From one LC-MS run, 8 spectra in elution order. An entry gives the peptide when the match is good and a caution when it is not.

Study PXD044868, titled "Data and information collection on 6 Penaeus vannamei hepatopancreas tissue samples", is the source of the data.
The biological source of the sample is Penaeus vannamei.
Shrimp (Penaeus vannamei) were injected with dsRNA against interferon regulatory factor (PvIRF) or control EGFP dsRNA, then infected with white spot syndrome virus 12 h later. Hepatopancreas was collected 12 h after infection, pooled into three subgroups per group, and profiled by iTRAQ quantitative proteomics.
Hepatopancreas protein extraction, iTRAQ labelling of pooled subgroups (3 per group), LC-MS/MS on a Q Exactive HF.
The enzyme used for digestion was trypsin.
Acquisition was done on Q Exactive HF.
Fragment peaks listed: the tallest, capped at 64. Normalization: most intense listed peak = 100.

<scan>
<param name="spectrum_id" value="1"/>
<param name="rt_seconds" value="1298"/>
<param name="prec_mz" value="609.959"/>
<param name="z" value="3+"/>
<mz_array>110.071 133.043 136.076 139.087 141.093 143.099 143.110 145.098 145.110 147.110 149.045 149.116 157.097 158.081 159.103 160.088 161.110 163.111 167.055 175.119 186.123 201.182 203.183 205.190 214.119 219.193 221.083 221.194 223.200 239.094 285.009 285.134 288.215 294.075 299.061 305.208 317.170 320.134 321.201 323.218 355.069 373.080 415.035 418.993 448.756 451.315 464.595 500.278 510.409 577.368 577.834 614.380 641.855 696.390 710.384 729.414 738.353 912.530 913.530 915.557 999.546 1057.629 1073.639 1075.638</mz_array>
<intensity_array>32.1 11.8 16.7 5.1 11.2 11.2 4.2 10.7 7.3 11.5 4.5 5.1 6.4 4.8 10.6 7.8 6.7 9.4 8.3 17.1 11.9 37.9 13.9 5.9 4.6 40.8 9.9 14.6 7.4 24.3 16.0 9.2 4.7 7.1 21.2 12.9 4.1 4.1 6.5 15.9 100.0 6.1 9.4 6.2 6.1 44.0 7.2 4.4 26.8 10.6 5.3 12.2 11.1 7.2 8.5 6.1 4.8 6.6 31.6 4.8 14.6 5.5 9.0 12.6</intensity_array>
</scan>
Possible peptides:
1. FHGPPTTC[Carbamidomethyl]SNDYK[iTRAQ8plex], 0.80
Precursor neutral mass: 1826.855 Da
What each peak is: 110.071 H immonium | 133.043 C(cam) immonium | 136.076 Y immonium | 285.134 b2 | 451.315 y1 | 614.380 y2 | 729.414 y3 | 738.353 b7

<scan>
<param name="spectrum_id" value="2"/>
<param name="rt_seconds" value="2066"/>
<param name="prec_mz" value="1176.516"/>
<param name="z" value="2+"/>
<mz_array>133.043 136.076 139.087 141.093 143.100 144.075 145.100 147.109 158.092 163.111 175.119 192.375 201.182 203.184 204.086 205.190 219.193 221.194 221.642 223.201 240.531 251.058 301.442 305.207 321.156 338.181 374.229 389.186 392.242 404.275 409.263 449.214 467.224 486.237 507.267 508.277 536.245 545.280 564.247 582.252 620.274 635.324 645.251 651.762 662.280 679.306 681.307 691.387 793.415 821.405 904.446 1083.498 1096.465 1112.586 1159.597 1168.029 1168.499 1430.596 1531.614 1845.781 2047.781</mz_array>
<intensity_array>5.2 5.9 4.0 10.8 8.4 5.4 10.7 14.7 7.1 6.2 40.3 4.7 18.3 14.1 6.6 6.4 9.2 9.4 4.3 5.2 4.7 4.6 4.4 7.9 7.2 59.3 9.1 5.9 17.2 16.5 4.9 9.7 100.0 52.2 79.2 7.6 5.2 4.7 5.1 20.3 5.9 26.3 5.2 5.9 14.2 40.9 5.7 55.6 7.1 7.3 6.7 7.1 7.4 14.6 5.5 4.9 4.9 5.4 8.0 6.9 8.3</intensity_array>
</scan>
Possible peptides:
1. [iTRAQ8plex]-SDQWTC[Carbamidomethyl]SSGSC[Carbamidomethyl]IPN[Deamidated]EYR, 0.99
Mods: an iTRAQ 8-plex tag on the N-terminus, carbamidomethylation on C6, carbamidomethylation on C11 and deamidation on N14
Monoisotopic mass: 2351.0101 Da
Cleavages seen: 10 of 16
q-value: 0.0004
From protein: Putative basement membrane-specific heparan sulfate proteoglycan core protein isoform X13 (C7M84_008384, A0A423T9T3)
Precursor neutral mass: 2351.017 Da
Order not fixed by the main ion series: T5-S8, G9-I12
What each peak is: 133.043 C(cam) immonium | 136.076 Y immonium | 158.092 y1-NH3 | 175.119 y1 | 321.156 y2-NH3 | 338.181 y2 | 392.242 b1 | 449.214 y3-H2O | 467.224 y3 | 507.267 b2 | 564.247 y4-H2O | 582.252 y4 | 635.324 b3 | 662.280 y5-NH3 | 679.306 y5 | 793.415 a4 | 821.405 b4 | 904.446 b5-H2O | 1096.465 y9 | 1531.614 y13 | 1845.781 y15

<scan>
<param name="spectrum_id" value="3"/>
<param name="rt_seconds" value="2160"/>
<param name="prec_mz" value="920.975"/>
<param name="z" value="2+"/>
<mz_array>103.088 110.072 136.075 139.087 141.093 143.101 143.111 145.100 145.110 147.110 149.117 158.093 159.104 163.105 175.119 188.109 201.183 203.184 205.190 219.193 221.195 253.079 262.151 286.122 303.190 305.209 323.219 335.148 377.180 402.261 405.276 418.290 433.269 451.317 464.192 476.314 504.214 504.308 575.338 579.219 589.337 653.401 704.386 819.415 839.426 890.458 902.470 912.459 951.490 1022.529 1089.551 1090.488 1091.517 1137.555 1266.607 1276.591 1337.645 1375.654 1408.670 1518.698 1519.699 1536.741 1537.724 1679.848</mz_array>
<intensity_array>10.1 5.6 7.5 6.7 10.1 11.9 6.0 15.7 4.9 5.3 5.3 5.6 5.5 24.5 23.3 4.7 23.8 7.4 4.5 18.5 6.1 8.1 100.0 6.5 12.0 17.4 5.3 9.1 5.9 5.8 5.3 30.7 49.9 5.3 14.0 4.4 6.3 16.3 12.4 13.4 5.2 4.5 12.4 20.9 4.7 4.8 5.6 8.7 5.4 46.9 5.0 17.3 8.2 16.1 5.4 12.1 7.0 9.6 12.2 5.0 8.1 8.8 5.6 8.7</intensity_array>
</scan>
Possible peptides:
1. [iTRAQ8plex]-QAAEN[Deamidated]AAQYLVDSR, 0.99
Mods: an iTRAQ 8-plex tag on the N-terminus and deamidation on N5
Monoisotopic mass: 1839.9270 Da
Cleavages seen: 11 of 13
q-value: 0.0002
From protein: E1 ubiquitin-activating enzyme (C7M84_022108, A0A423U7J2)
Precursor neutral mass: 1839.935 Da
Order not fixed by the main ion series: A7-Q8, L10-V11
What each peak is: 136.075 Y immonium | 158.093 y1-NH3 | 175.119 y1 | 262.151 y2 | 377.180 y3 | 405.276 a1 | 433.269 b1 | 476.314 a2 | 504.308 b2 | 575.338 b3 | 589.337 y5 | 704.386 b4 | 819.415 b5 | 890.458 b6 | 912.459 p-NH3²⁺ | 951.490 y8 | 1022.529 y9 | 1089.551 b8 | 1137.555 y10 | 1266.607 y11 | 1337.645 y12 | 1408.670 y13

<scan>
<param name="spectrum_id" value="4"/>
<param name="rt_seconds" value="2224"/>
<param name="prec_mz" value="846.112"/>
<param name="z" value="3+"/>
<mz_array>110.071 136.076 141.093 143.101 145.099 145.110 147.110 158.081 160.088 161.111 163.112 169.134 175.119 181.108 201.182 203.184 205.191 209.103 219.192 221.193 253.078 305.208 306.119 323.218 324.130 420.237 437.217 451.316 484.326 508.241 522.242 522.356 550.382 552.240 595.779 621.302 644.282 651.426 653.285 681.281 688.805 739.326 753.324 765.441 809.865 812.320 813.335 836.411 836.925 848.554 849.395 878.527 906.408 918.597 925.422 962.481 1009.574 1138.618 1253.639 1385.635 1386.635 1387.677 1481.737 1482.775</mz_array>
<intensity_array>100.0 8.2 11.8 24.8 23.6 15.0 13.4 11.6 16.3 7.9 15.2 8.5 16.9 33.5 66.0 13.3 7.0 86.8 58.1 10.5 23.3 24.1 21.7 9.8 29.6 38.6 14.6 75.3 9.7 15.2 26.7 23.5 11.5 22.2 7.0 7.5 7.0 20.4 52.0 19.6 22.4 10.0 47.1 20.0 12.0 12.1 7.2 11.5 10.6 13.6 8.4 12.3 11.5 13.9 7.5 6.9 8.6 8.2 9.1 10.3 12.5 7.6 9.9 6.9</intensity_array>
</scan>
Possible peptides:
1. [iTRAQ8plex]-N[Deamidated]GQEN[Deamidated]GHFDAEIAPVTVK[iTRAQ8plex], 0.98
Mods: an iTRAQ 8-plex tag on the N-terminus, deamidation on N1, deamidation on N5 and an iTRAQ 8-plex tag on K18
Monoisotopic mass: 2535.3067 Da
Cleavages seen: 12 of 17
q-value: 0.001
From protein: 3-ketoacyl-CoA thiolase, mitochondrial (C7M84_010814, A0A3R7PGB4)
Precursor neutral mass: 2535.314 Da
Order not fixed by the main ion series: G2-N5, A13-V15
What each peak is: 110.071 H immonium | 420.237 b1 | 451.316 y1 | 522.242 b7²⁺ | 550.382 y2 | 595.779 b8²⁺ | 644.282 b9-H2O²⁺ | 651.426 y3 | 653.285 b9²⁺ | 688.805 b10²⁺ | 753.324 b11²⁺ | 809.865 b12²⁺ | 849.395 b5 | 906.408 b6 | 918.597 y6

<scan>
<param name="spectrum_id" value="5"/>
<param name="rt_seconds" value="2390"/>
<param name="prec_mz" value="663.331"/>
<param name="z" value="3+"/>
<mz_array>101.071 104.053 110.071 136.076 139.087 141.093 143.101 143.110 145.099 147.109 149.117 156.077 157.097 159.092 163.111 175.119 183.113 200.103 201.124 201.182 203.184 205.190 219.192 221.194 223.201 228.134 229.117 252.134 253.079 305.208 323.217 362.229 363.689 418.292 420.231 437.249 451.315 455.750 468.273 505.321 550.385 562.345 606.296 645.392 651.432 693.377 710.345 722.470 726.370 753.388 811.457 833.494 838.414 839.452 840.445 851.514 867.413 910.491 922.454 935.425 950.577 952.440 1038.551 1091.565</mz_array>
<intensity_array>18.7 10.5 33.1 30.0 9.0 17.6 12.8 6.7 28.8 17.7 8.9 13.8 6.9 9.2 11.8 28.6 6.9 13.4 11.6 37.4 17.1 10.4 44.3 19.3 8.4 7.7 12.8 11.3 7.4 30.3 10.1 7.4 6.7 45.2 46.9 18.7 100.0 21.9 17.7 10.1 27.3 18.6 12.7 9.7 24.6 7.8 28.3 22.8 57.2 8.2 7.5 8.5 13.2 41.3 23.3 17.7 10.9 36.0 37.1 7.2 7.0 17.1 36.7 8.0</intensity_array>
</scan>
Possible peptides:
1. [iTRAQ8plex]-LSGMNDLNQGTDYVR as its M+1 isotope, 0.99
Mods: an iTRAQ 8-plex tag on the N-terminus
Monoisotopic mass: 1985.9783 Da
Cleavages seen: 10 of 14
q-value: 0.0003
Precursor neutral mass: 1986.971 Da (M+1 peak)
Order not fixed by the main ion series: N5-D6, G10-D12, Y13-V14
What each peak is: 101.071 Q immonium | 104.053 M immonium | 136.076 Y immonium | 175.119 y1 | 305.208 intact tag | 418.292 b1 | 420.231 y3-NH3 | 437.249 y3 | 505.321 b2 | 562.345 b3 | 693.377 b4 | 710.345 y6 | 838.414 y7 | 922.454 b6 | 935.425 y8-NH3 | 952.440 y8

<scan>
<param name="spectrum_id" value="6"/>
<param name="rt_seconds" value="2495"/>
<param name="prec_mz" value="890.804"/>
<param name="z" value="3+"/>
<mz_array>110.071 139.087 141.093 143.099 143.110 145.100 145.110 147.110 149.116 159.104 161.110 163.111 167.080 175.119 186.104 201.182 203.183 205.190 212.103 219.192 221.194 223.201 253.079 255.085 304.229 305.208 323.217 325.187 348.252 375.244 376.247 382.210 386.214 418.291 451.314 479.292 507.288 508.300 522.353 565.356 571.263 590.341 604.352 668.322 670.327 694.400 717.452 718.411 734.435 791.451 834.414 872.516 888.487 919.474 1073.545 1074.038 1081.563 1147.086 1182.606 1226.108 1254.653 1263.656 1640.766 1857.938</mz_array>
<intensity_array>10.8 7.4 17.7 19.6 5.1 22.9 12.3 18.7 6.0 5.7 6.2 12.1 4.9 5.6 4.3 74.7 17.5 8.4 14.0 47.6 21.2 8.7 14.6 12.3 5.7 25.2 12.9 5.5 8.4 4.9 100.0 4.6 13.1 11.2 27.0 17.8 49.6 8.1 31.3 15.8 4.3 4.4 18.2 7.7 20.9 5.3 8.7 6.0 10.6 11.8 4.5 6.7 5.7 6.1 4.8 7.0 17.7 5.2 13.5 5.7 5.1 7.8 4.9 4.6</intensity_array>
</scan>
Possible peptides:
1. [iTRAQ8plex]-AMPNLGISFGNNEREPDAK[iTRAQ8plex] as its M+2 isotope, 0.99
Mods: an iTRAQ 8-plex tag on the N-terminus and an iTRAQ 8-plex tag on K19
Monoisotopic mass: 2667.3900 Da
Cleavages seen: 9 of 18
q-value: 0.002
From protein: Gnao (A0A6J3U777)
Precursor neutral mass: 2669.390 Da (M+2 peak)
Order not fixed by the main ion series: N4-L5, S8-E15, P16-D17
What each peak is: 325.187 internal PNL | 348.252 a1 | 376.247 b1 | 382.210 internal PNLG | 451.314 y1 | 479.292 a2 | 507.288 b2 | 522.353 y2 | 604.352 b3 | 734.435 y4 | 834.414 y12²⁺ | 888.487 b6 | 919.474 y14²⁺ | 1074.038 b17²⁺ | 1081.563 y17²⁺ | 1147.086 y18²⁺

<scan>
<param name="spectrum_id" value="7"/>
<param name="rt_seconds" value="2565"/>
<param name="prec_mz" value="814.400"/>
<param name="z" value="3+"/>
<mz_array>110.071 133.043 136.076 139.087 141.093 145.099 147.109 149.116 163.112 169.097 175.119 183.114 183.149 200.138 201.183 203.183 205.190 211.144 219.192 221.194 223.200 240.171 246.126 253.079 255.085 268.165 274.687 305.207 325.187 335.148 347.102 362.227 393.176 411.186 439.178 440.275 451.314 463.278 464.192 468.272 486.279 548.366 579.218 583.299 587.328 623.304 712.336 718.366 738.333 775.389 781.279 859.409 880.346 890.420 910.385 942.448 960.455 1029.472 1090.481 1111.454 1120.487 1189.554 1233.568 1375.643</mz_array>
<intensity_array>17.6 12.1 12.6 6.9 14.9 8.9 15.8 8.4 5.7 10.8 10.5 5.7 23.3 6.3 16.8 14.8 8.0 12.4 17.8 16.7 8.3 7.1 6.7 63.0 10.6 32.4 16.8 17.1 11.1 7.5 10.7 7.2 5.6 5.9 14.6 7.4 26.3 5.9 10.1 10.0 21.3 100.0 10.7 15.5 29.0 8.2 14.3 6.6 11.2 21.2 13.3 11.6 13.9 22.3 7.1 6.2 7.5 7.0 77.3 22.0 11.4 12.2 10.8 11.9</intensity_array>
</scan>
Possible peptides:
1. [iTRAQ8plex]-YN[Deamidated]EFTC[Carbamidomethyl]LN[Deamidated]GSQC[Carbamidomethyl]IPK[iTRAQ8plex], 0.90
Mods: an iTRAQ 8-plex tag on the N-terminus, deamidation on N2, carbamidomethylation on C6, deamidation on N8, carbamidomethylation on C12 and an iTRAQ 8-plex tag on K15
Monoisotopic mass: 2440.1864 Da
Cleavages seen: 9 of 14
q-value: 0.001
From protein: Basement membrane-specific heparan sulfate proteoglycan core protein (C7M84_024880, A0A3R7MHL2)
Precursor neutral mass: 2440.178 Da
Order not fixed by the main ion series: N8-I13
What each peak is: 133.043 C(cam) immonium | 136.076 Y immonium | 274.687 y2²⁺ | 440.275 a1 | 451.314 y1 | 468.272 b1 | 548.366 y2 | 583.299 b2 | 712.336 b3 | 859.409 b4 | 942.448 b5-H2O | 960.455 b5 | 1120.487 b6 | 1233.568 b7

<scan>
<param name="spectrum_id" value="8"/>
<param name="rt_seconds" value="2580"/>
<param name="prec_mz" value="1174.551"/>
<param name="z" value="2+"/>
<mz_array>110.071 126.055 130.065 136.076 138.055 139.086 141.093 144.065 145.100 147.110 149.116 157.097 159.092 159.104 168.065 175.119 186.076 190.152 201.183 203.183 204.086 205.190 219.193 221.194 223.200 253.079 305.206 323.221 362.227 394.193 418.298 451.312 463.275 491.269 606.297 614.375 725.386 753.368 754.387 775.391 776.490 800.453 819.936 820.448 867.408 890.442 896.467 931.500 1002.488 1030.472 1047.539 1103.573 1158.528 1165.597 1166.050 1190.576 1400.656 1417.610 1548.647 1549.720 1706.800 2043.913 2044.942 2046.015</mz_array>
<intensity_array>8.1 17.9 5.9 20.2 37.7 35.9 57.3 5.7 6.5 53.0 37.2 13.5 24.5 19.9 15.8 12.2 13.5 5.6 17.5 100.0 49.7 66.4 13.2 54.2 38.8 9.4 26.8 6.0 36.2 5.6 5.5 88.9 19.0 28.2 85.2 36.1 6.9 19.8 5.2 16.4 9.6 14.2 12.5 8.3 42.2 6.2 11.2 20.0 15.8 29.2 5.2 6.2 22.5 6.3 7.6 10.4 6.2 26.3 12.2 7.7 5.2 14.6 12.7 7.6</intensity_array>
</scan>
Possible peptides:
1. [iTRAQ8plex]-GEDFNYQSGDMWYK[iTRAQ8plex], 0.99
Mods: an iTRAQ 8-plex tag on the N-terminus and an iTRAQ 8-plex tag on K14
Monoisotopic mass: 2347.1041 Da
Cleavages seen: 11 of 13
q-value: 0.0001
From protein: Alpha-mannosidase (C7M84_021358, A0A3R7QZR3)
Precursor neutral mass: 2347.087 Da
Cleavage: one end was not made by the enzyme
Order not fixed by the main ion series: S8-D10
What each peak is: 136.076 Y immonium | 159.092 W immonium | 362.227 b1 | 451.312 y1 | 463.275 a2 | 491.269 b2 | 606.297 b3 | 614.375 y2 | 753.368 b4 | 800.453 y3 | 867.408 b5 | 931.500 y4 | 1030.472 b6 | 1158.528 b7 | 1166.050 p-NH3²⁺ | 1190.576 y7 | 1417.610 b10 | 1548.647 b11